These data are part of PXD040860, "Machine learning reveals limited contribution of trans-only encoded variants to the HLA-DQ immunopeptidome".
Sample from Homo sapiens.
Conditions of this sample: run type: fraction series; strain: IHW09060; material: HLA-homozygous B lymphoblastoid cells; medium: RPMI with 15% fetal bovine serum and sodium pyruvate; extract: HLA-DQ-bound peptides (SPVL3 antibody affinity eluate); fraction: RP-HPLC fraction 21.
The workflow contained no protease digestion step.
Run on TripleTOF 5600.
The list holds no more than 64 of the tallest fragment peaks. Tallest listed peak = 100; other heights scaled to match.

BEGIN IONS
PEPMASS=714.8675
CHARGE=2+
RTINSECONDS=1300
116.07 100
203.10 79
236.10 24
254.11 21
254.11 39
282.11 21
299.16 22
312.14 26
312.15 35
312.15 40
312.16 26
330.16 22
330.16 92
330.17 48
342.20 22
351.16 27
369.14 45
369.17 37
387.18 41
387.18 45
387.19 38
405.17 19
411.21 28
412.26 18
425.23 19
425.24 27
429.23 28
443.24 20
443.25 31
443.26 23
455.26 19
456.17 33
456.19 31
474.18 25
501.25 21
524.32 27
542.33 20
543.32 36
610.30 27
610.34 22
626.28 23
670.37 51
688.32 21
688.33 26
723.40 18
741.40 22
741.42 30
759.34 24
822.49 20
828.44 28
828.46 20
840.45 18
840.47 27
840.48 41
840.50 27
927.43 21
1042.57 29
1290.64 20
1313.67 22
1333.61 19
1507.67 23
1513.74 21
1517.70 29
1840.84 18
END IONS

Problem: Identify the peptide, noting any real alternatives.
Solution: LSELVQAVSDPSSP
Estimated probability: 99%
Other contenders: none

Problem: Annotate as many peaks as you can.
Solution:
m/z 116.07: y1
m/z 203.10: y2
m/z 387.18: y4
m/z 688.32: y7
m/z 759.34: y8
m/z 330.16: b3
m/z 443.25: b4
m/z 542.33: b5
m/z 670.37: b6
m/z 741.42: b7
m/z 840.48: b8
m/z 1042.57: b10
m/z 1313.67: b13
m/z 369.17: y4-H2O
m/z 312.15: b3-H2O
m/z 425.24: b4-H2O
m/z 524.32: b5-H2O
m/z 723.40: b7-H2O
m/z 822.49: b8-H2O
m/z 342.20: int(ELV)
m/z 429.23: int(SELV)

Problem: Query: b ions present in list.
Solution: b3, b4, b5, b6, b7, b8, b10 and b13.

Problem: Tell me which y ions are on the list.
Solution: y1, y2, y4, y7 and y8.